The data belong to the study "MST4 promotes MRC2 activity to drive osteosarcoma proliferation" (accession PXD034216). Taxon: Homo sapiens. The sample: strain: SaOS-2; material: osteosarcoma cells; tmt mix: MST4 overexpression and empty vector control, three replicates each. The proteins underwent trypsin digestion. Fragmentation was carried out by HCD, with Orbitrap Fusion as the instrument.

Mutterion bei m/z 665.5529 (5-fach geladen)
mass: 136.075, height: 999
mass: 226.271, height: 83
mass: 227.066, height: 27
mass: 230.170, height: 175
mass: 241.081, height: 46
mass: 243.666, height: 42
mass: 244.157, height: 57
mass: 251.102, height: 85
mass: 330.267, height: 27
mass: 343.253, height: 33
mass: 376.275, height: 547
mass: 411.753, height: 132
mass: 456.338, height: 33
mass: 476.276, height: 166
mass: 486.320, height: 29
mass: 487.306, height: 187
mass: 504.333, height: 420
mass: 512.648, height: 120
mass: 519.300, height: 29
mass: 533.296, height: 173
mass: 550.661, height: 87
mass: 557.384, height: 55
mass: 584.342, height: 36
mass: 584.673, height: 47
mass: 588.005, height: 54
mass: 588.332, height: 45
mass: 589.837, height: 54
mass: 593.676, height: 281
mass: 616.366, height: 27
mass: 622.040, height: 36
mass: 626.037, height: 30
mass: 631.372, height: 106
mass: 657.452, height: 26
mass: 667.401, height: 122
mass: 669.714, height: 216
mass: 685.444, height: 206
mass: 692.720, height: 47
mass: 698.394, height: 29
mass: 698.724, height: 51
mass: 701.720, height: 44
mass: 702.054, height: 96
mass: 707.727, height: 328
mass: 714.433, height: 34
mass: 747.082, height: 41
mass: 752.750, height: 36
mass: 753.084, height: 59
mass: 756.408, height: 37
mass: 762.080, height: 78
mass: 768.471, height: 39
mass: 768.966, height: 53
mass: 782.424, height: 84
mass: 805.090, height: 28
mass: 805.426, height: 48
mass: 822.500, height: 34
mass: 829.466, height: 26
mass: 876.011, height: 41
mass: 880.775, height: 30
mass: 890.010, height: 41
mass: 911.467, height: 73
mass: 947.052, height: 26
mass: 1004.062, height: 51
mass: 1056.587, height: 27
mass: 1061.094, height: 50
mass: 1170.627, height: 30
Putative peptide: [TMT6plex]-LLTQHENIK[TMT6plex]NEIDNYEEDYQK[TMT6plex]
Match confidence: very high
Alternative assignments: nothing close
Modified residues: a TMT 6/10/11-plex tag on the N-terminus, a TMT 6/10/11-plex tag on K9 and a TMT 6/10/11-plex tag on K21 | Molecular formula: C138[13C]12H234N33[15N]3O48 | Theoretical neutral mass: 3322.7290 Da | Precursor mass error: -0.3 ppm | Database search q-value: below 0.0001 | Protein: Spectrin beta chain, non-erythrocytic 1 (SPTBN1, Q01082) | Taxon: Homo sapiens | Residues the ladder does not order: none
Peaks accounted for: Y immonium (136.075) | y1 (376.275) | y2 (504.333) | b14^3+ (707.727) | b11^3+ (593.676) | b13^3+ (669.714) | b4 (685.444) | y2-NH3 (487.306) | whole tag (230.170) | b7^2+ (533.296) | b6^2+ (476.276) | b5^2+ (411.753) | y3 (667.401) | b9^3+ (512.648) | b12^3+ (631.372) | b10^3+ (550.661) | y4 (782.424) | b15^3+ (762.080) | y5 (911.467) | y2-NH3^2+ (244.157) | b3 (557.384) | b8^2+ (589.837) | b9^2+ iso1 (768.966) | b13^2+ (1004.062) | b14^2+ (1061.094) | b16^3+ iso1 (805.426) | b11^2+ (890.010) | b9^2+ (768.471) | int ENIK[TMT6plex] (714.433) | b5 (822.500) | b2 (456.338) | b1 (343.253) | y2-H2O (486.320) | b16^3+ (805.090) | a4 (657.452)